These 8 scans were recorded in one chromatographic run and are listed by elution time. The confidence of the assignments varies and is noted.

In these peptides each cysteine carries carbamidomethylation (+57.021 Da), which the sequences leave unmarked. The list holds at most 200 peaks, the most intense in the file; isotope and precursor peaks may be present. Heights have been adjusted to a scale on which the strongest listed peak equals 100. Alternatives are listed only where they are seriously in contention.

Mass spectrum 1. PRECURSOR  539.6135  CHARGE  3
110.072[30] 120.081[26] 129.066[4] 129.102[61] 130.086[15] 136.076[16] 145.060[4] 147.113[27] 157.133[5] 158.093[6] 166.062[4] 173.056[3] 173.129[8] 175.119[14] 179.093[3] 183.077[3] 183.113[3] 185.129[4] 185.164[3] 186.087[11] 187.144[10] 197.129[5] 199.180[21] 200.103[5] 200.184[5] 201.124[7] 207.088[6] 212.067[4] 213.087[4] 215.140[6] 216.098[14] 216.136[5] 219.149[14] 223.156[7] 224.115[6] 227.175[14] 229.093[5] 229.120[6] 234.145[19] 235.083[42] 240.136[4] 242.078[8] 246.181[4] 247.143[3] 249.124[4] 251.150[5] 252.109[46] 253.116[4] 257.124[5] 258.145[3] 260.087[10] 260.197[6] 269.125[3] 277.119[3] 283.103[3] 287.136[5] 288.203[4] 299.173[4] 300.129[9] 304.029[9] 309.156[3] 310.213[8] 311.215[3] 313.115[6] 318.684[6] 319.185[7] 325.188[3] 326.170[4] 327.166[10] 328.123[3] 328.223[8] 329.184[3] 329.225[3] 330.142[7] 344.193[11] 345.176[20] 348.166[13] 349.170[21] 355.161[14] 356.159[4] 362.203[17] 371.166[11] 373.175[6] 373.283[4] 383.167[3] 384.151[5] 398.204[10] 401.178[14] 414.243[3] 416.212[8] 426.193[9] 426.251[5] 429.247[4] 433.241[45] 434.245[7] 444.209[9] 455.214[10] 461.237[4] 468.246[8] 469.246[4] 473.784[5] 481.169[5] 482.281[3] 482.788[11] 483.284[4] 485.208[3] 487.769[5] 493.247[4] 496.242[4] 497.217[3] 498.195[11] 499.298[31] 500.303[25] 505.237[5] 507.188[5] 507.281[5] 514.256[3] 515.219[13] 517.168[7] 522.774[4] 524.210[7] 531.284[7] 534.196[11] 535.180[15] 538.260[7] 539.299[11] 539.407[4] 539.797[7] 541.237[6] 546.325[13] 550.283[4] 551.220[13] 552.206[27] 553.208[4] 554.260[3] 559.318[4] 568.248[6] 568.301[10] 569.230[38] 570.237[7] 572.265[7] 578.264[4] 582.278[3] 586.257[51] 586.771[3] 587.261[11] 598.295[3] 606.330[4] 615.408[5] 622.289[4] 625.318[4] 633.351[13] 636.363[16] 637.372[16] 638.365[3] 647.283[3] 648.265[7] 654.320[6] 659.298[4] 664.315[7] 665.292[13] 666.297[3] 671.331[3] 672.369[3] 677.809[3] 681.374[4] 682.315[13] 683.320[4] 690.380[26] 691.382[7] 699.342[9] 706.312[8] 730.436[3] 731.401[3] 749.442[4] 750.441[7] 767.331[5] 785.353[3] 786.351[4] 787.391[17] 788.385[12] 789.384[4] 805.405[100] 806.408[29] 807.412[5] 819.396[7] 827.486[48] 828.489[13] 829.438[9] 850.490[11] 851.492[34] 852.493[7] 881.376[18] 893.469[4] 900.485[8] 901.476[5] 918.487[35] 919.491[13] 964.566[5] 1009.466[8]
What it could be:
1) SYTFLSLDDMIAIK (moderate)
Fragment annotation:
120.081 → imm(F)
129.102 → y1-H2O
130.086 → y1-NH3
136.076 → imm(Y)
147.113 → y1
260.197 → y2
633.351 → y11++
672.369 → y6-H2O
690.380 → y6
691.382 → y6 13C
699.342 → b6
787.391 → y7-H2O
805.405 → y7
806.408 → y7 13C
807.412 → y7 13C2
900.485 → y8-H2O
901.476 → y8-NH3
918.487 → y8
919.491 → y8 13C
Probably mixed in: ILTIHPNLR [z=2] - y1 175.119, b2 227.175, y2 288.203, b3 328.223, y4 499.298, y6 749.442, y7 850.490

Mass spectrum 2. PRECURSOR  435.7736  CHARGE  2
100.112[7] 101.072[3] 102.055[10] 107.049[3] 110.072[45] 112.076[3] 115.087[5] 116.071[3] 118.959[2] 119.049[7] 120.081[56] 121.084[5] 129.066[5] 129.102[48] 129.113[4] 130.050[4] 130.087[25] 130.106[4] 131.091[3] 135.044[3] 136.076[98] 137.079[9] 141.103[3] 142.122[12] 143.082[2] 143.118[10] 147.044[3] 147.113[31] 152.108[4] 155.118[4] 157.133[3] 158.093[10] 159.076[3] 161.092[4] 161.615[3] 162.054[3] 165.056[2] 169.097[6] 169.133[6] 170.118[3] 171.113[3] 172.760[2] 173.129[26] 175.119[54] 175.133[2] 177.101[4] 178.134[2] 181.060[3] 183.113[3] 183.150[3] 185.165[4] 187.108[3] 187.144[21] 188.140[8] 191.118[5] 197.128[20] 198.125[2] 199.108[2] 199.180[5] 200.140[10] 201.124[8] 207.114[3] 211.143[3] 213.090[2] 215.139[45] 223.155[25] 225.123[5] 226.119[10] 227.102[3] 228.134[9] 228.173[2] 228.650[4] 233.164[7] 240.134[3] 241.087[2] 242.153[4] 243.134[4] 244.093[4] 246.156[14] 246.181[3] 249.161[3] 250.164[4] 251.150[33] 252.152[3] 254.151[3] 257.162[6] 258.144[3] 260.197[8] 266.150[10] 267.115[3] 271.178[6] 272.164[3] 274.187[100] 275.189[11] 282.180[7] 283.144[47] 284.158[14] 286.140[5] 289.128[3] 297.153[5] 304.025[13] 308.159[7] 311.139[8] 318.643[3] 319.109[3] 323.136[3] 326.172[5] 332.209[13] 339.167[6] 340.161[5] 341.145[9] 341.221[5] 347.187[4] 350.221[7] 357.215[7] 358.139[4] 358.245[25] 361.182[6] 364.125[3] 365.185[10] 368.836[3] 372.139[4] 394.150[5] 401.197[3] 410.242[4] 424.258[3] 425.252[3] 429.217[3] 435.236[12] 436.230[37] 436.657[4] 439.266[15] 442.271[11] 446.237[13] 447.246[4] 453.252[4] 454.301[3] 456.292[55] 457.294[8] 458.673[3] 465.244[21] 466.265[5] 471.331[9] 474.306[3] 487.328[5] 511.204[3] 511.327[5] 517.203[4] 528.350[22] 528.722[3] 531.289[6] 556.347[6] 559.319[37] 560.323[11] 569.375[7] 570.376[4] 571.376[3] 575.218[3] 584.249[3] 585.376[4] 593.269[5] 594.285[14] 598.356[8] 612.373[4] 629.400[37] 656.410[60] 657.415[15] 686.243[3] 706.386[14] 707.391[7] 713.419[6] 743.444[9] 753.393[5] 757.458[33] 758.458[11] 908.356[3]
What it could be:
1) ITSIPALR (strong)
Fragment annotation:
129.113 → imm(R)
158.093 → y1-NH3
175.119 → y1
187.144 → a2
197.128 → b2-H2O
215.139 → b2
228.650 → y4++
271.178 → y2-NH3
282.180 → int IPA
284.158 → b3-H2O
439.266 → y4-NH3
456.292 → y4
457.294 → y4 13C
569.375 → y5
570.376 → y5 13C
571.376 → y5 13C2
656.410 → y6
657.415 → y6 13C
757.458 → y7
758.458 → y7 13C

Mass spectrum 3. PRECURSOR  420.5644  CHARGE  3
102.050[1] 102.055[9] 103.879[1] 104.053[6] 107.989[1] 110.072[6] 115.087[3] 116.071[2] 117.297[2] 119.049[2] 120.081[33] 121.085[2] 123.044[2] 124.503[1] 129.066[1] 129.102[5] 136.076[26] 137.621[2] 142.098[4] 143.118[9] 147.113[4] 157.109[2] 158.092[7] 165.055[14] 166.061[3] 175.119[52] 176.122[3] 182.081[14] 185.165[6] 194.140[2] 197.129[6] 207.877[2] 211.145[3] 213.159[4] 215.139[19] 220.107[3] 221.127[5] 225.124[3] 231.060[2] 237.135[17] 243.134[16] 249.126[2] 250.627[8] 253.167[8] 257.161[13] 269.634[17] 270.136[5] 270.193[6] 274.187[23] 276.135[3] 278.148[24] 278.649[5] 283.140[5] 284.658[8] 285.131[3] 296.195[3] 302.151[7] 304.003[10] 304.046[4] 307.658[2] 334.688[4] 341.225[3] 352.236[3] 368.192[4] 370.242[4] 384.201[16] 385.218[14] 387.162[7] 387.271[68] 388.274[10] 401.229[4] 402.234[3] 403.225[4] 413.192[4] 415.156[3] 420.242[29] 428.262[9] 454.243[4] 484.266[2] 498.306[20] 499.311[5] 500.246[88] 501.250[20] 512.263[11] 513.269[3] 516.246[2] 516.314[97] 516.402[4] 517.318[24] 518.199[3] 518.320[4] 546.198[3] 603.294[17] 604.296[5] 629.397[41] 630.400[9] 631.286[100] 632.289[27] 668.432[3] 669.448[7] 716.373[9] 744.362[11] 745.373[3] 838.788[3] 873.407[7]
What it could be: unidentified

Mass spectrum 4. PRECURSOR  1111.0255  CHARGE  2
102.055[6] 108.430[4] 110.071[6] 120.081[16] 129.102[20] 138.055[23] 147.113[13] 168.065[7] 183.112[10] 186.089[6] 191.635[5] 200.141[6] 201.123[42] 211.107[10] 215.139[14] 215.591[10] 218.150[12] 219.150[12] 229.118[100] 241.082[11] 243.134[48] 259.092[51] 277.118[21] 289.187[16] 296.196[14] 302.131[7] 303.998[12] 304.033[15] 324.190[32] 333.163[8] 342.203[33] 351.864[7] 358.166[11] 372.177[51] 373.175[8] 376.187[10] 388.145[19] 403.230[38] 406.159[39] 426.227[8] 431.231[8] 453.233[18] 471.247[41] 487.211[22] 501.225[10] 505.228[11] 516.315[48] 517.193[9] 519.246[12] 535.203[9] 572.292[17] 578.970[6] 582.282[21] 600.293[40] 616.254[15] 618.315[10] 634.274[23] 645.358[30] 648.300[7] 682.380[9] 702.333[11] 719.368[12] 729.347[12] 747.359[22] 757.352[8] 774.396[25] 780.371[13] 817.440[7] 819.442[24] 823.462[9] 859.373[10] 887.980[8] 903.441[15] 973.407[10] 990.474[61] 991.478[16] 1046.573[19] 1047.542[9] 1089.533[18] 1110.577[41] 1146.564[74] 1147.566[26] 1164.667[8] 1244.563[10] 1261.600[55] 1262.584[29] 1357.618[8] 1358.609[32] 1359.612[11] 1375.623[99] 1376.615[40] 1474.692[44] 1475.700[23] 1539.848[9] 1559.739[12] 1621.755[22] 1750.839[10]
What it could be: unidentified

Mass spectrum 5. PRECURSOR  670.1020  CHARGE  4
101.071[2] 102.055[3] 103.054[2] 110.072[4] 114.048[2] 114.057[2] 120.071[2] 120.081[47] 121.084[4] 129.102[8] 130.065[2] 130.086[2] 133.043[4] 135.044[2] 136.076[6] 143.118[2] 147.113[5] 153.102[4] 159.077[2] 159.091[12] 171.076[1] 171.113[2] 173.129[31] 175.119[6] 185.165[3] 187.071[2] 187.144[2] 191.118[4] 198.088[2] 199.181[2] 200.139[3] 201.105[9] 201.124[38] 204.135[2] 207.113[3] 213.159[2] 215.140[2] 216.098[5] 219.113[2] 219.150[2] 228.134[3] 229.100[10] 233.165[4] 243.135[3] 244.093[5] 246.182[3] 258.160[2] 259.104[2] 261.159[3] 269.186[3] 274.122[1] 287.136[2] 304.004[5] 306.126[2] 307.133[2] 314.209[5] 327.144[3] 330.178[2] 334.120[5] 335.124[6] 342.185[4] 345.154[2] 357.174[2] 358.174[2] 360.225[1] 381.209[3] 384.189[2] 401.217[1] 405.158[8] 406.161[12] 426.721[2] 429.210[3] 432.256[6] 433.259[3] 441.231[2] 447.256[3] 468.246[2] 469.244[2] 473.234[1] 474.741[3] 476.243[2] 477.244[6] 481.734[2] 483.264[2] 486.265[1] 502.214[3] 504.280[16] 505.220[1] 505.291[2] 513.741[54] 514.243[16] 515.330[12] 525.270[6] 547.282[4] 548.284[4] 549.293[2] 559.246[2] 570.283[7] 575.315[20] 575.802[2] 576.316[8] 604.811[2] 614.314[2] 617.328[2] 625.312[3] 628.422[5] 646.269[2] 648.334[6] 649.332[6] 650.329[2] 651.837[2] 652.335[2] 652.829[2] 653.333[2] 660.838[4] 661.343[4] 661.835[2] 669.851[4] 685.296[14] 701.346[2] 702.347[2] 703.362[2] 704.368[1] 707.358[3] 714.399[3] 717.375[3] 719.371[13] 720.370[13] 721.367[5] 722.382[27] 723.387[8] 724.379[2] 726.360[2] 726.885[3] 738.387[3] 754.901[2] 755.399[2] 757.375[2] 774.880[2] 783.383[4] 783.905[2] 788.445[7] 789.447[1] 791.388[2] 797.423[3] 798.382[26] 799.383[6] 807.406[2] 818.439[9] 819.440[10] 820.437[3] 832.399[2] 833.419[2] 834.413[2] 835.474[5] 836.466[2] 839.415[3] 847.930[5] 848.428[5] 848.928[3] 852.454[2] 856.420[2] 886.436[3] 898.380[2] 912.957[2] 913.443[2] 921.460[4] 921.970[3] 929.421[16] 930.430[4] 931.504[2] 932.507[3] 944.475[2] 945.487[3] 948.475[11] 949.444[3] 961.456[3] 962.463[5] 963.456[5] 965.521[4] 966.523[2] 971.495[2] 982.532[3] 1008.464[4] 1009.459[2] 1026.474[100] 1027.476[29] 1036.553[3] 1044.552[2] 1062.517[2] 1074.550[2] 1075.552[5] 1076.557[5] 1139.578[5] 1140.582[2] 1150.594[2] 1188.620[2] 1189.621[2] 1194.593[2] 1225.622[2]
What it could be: unassigned
Several fragments fit a peptide of similar m/z: AFKENEIELLVATDVASR [z=3] - y1 175.119, b2 219.113, y4 432.256, y5 547.282, y6 648.334, y7 719.371, y8 818.439, b8 961.456, b9 1074.550

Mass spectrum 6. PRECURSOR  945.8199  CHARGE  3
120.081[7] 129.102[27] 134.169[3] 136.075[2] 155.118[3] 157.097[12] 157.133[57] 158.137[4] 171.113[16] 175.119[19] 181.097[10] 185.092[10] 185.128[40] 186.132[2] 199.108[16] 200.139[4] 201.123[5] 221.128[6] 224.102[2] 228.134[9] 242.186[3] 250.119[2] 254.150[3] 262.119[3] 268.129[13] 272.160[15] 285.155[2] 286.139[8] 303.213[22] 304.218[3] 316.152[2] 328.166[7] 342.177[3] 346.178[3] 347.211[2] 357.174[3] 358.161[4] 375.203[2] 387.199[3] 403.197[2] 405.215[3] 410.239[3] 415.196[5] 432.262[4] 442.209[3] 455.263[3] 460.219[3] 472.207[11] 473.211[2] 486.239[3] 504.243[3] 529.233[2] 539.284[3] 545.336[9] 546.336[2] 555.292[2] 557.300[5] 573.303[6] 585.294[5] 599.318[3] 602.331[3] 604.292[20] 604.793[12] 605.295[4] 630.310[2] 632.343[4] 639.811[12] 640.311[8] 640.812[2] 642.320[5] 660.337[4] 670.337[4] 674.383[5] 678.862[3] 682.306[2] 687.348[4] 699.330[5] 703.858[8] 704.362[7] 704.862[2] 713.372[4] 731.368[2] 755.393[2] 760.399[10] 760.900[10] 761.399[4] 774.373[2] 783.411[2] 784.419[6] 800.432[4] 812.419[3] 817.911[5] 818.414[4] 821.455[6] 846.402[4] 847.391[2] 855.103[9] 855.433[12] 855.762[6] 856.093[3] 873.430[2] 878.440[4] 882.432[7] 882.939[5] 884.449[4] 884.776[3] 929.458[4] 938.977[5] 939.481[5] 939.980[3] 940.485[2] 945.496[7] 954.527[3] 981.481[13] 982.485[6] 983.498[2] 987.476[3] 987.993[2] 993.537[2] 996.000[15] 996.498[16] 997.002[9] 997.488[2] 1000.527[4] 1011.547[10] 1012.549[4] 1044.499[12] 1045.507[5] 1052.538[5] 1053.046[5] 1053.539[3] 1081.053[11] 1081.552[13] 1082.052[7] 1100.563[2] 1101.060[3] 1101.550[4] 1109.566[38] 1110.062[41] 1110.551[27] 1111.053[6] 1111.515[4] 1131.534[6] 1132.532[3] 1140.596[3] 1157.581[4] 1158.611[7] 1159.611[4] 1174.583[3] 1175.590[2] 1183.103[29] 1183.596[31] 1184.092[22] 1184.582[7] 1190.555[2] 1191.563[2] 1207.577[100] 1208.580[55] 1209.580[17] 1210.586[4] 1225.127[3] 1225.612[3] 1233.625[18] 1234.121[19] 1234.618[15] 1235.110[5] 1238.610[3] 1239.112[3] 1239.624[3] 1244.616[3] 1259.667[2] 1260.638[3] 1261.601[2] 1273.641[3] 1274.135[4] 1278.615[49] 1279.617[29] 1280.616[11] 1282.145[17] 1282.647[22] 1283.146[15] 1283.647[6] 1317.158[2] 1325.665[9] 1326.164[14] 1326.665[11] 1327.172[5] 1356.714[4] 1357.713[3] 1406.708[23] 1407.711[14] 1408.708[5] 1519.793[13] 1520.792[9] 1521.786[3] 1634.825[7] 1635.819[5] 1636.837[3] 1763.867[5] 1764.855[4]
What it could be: unassigned

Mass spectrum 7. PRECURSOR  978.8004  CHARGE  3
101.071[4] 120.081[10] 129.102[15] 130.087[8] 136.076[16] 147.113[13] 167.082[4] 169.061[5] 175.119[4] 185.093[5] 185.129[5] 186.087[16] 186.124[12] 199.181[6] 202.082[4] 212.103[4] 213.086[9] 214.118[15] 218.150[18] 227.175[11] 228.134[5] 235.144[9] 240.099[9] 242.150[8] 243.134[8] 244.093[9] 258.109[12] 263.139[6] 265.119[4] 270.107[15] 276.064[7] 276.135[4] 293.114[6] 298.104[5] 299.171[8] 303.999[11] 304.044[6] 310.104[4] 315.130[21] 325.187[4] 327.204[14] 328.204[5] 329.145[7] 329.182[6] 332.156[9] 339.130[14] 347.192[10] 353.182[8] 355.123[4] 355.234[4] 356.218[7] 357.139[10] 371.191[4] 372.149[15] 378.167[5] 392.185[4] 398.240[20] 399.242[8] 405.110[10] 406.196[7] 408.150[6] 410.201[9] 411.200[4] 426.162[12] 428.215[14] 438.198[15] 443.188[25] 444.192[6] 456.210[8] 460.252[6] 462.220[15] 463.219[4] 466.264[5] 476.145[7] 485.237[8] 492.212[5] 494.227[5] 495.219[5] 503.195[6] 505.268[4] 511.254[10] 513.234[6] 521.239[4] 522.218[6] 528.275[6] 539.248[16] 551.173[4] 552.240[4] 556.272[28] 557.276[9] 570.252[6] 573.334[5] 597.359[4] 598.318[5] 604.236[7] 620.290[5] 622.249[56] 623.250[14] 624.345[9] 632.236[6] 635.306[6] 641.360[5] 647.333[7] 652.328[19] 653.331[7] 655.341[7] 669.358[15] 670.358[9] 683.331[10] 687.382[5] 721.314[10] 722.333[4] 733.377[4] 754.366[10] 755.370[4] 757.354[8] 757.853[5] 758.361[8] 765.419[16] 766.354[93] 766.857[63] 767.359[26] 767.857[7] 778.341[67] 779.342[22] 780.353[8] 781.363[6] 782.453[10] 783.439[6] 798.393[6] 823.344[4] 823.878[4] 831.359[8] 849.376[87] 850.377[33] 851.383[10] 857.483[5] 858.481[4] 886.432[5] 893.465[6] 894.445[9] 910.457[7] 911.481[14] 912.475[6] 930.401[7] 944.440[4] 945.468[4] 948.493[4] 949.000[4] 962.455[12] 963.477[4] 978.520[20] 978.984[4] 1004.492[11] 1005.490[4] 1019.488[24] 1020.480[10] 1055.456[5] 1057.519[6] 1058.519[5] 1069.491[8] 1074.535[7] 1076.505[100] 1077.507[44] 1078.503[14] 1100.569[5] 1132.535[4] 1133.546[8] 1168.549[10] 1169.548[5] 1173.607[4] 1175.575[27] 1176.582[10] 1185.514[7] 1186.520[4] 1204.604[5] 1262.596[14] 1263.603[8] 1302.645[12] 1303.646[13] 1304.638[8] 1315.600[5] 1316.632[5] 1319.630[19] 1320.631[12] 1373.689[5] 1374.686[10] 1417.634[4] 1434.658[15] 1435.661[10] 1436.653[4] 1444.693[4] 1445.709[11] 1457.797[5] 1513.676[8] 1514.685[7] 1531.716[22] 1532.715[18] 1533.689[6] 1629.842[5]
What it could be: unassigned

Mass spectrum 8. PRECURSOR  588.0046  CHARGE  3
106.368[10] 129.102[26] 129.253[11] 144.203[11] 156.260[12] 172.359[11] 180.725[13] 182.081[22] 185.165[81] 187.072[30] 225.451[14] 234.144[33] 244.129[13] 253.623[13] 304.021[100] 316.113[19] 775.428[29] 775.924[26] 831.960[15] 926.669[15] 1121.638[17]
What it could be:
1) VLGEELADKIFSIISK (strong)
Fragment annotation:
129.102 → y1-H2O
185.165 → a2
234.144 → y2
316.113 → int GEE
775.428 → y14++
775.924 → y14++ 13C
831.960 → y15++
1121.638 → y10

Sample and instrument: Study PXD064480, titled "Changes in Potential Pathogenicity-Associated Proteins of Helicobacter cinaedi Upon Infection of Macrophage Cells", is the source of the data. Material from Helicobacter cinaedi CCUG 18818 = ATCC BAA-847 was analysed. Recorded for this sample: strain: ATCC BAA-847. Digestion protease: trypsin. Source instrument: Q Exactive HF.